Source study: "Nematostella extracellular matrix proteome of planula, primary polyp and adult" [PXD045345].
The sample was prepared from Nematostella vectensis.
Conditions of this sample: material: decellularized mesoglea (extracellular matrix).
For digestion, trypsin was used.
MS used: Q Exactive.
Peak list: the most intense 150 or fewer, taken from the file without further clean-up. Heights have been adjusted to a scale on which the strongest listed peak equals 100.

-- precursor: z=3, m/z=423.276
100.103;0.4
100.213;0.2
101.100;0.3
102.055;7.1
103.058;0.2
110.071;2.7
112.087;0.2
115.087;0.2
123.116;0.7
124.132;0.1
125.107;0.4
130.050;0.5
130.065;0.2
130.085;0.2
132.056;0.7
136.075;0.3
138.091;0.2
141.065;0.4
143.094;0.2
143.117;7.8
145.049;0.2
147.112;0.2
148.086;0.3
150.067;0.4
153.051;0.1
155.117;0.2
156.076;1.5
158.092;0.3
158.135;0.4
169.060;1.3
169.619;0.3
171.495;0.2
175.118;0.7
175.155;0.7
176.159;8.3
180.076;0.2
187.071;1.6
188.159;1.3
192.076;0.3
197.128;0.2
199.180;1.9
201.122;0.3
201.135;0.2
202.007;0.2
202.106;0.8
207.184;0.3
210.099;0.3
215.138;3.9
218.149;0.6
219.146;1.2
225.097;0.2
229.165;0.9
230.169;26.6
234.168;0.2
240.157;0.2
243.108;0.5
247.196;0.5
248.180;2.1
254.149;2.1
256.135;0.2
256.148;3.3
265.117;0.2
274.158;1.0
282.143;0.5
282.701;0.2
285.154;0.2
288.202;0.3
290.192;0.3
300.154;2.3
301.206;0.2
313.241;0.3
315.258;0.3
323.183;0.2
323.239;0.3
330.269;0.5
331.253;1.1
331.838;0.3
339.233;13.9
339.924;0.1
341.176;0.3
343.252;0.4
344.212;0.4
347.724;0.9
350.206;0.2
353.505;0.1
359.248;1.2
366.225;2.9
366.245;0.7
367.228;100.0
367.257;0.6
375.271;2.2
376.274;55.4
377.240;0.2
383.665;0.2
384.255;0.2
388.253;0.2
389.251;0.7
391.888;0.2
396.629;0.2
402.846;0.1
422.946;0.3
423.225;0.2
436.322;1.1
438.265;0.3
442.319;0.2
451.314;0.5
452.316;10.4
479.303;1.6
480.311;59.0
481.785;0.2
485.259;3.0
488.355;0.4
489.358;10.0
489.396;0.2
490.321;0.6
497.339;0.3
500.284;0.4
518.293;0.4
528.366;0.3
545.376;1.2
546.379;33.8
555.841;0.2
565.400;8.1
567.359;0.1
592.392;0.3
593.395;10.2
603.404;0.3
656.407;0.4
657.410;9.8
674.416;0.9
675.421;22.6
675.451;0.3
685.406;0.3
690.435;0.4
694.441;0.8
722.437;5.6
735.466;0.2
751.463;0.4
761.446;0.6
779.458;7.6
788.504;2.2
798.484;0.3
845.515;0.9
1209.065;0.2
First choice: [TMT6plex]-HILEGIK[TMT6plex] (very strong, 99%)
Modifications: a TMT 6/10/11-plex tag on the N-terminus and a TMT 6/10/11-plex tag on K7; Elemental formula: C53[13C]8H104N12[15N]2O14; Matched intensity: 83%; Cleavages seen: 6 of 6
Fragment ions:
  376.274 y1
  489.358 y2
  546.379 y3
  675.421 y4
  788.504 y5
  367.228 b1
  480.311 b2
  593.395 b3
  722.437 b4
  779.458 b5
  359.248 y1-NH3
  528.366 y3-H2O
  657.410 y4-H2O
  761.446 b5-H2O
  339.233 a1
  452.316 a2
  565.400 a3
  694.441 a4
  751.463 a5
  169.060 int. EG-H2O
  187.071 int. EG
  282.143 int. LEG-H2O
  300.154 int. LEG
  102.055 immonium E
  110.071 immonium H
  230.169 cleaved tag
  103.058 immonium E iso1